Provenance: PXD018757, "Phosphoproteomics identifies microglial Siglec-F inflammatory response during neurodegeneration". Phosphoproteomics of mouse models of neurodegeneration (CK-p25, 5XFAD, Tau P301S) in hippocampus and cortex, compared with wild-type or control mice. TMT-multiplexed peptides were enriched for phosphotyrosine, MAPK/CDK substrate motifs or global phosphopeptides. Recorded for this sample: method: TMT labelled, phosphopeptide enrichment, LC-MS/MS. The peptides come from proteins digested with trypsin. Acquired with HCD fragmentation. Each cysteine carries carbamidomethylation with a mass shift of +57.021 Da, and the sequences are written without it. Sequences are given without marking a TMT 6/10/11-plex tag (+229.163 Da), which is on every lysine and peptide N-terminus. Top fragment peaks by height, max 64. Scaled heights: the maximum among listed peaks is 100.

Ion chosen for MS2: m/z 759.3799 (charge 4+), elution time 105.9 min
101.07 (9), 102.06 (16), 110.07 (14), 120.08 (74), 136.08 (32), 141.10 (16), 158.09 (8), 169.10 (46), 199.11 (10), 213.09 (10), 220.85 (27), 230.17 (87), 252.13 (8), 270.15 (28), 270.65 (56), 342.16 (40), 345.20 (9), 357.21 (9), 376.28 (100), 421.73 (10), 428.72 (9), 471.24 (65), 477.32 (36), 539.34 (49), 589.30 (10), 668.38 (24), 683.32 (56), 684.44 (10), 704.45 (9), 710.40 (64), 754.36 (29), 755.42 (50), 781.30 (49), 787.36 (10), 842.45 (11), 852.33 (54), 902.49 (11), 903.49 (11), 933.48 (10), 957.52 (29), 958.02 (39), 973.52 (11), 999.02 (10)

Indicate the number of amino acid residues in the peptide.
21 residues in total.

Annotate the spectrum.
376.28 (y1 +K); 539.34 (y2 +Y); 668.38 (y3 +E); 755.42 (y4 +S); 902.49 (y5 +F); 973.52 (y6 +A); 957.52 (y12++); 345.20 (b1 +D); 781.30 (b5); 852.33 (b6 +A); 471.24 (b3-H3PO4); 683.32 (b5-H3PO4); 754.36 (b6-H3PO4); 141.10 (int AP-CO); 169.10 (int AP); 199.11 (int TP); 213.09 (int PD); 252.13 (int PAT-H2O); 270.15 (int PAT); 842.45 (int PEKEE); 102.06 (Imm-E); 120.08 (Imm-F); 136.08 (Imm-Y); 230.17 (whole tag); 903.49 (y5 13C); 958.02 (y12++ 13C)

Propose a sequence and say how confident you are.
DGS[Phospho]PDAPATPEKEEVAFSEYK
P(correct): 0.99